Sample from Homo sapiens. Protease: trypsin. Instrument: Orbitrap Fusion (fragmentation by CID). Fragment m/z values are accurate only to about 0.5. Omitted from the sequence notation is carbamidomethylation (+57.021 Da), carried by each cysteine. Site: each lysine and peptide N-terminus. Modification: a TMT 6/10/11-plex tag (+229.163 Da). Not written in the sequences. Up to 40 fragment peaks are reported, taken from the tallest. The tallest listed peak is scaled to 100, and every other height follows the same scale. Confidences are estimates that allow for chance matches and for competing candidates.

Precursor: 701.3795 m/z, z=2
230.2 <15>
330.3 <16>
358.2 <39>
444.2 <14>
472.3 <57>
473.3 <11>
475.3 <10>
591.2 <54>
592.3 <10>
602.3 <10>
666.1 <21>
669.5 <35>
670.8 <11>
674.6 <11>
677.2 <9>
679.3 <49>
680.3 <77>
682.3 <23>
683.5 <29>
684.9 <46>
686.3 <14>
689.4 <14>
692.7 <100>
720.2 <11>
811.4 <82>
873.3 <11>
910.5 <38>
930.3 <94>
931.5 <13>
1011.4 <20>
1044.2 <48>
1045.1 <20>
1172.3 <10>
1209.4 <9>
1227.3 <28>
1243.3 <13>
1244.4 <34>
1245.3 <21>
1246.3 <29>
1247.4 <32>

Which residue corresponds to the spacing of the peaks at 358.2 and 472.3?
The gap comes to 114.1. The residue that fits is asparagine (N), residue mass 114.0.

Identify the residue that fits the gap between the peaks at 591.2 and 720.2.
The gap comes to 129.0. The residue that fits is glutamate (E), residue mass 129.0.

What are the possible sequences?
1. QNPIEVTSER	very strong

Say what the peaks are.
330.3: a(1)
358.2: b(1)
444.2: a(2)
472.3: b(2)
473.3: b(2) isotope
591.2: y(5)
592.3: y(5) isotope
682.3: b(4)
692.7: parent-H2O(2+)
720.2: y(6)
811.4: b(5)
910.5: b(6)
930.3: y(8)
1011.4: b(7)
1044.2: y(9)
1045.1: y(9) isotope

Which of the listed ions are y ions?
y5, y6, y8 and y9.

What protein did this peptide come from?
TSC22 domain family protein 1 (TSC22D1, Q15714), residues 453 to 462.

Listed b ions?
b1, b2, b4, b5, b6 and b7.

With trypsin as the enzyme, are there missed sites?
No, none.